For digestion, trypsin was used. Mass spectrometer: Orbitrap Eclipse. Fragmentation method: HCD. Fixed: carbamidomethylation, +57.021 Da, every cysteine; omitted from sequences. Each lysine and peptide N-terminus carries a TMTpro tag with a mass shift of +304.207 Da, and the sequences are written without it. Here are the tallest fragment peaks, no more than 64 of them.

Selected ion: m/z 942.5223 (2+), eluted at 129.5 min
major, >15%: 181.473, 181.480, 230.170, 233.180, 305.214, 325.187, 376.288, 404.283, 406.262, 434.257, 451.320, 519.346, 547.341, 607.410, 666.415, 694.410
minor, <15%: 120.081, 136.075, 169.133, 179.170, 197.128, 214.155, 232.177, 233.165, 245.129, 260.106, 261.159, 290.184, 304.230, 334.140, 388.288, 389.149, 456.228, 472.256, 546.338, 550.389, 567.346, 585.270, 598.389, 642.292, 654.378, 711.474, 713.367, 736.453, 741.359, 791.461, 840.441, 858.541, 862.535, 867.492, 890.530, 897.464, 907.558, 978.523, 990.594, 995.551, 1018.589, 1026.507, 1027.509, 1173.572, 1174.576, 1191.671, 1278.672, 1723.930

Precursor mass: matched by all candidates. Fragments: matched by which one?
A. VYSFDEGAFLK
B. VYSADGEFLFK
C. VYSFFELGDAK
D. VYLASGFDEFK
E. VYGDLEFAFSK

Final answer: B, VYSADGEFLFK. Looking at matched b and y ions, we get 6 for A, 11 for B, 5 for C, 4 for D and 3 for E.

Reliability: 99%
Ions assigned:
* 120.08 = imm. F
* 136.08 = imm. Y
* 305.21 = whole tag
* 376.29 = a1
* 404.28 = b1
* 451.32 = y1
* 567.35 = b2
* 598.39 = y2
* 654.38 = b3
* 711.47 = y3
* 840.44 = b5
* 858.54 = y4
* 897.46 = b6
* 1026.51 = b7
* 1027.51 = b7 isotope
* 1173.57 = b8
* 1174.58 = b8 isotope